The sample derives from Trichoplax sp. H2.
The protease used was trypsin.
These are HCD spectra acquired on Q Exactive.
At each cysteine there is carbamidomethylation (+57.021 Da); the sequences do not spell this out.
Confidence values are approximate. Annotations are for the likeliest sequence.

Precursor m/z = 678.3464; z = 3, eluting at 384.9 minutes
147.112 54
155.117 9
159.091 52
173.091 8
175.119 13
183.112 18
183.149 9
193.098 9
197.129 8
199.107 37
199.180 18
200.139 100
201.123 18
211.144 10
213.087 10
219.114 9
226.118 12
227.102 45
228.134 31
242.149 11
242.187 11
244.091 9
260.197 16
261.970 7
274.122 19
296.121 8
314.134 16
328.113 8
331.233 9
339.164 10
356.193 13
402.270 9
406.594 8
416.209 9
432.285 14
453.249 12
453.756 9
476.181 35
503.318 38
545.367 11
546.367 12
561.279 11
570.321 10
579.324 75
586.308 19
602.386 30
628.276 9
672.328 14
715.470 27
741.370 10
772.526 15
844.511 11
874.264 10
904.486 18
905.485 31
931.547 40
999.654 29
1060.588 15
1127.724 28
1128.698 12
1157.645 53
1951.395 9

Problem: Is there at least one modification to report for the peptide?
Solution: No.

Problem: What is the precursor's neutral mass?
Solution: With 1.00728 as the proton mass, (m/z − 1.00728) × 3 = 2032.017 Da.

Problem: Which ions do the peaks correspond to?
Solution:
147.112  y1
260.197  y2
331.233  y3
402.270  y4
503.318  y5
602.386  y6
715.470  y7
844.511  y8
931.547  y9
1060.588  y10
1157.645  y11
579.324  y11^2+
274.122  b2
476.181  b4
242.187  y2-18
570.321  y11-18^2+
296.121  internal-PES-18
314.134  internal-PES
159.091  Imm-W

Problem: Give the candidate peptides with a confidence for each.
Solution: LCSDLWTPESELVTAALK - near certain, 99%

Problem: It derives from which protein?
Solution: long-chain-fatty-acid--CoA ligase (TRIADDRAFT_36885, B3RIX4, Trichoplax adhaerens), residues 672 to 689.

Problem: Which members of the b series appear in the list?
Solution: b2 and b4.